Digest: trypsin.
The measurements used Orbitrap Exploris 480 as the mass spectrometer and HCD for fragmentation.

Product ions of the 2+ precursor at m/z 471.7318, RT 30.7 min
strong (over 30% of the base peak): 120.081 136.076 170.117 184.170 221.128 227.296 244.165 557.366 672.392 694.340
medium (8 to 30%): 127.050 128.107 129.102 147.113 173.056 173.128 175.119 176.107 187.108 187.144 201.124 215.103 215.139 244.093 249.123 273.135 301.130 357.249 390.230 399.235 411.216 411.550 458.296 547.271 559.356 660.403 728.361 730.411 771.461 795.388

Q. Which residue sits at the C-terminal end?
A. Lysine, i.e. K.

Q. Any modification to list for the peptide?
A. No, none.

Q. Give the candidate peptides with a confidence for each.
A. FTFEEAAK
Match probability: 0.99
Also possible: none

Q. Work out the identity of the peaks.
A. immonium F at 120.081 | y1-18 at 129.102 | y1 at 147.113 | y2-17 at 201.124 | a2 at 221.128 | b2 at 249.123 | y5 at 547.271 | y6 at 694.340 | y7 at 795.388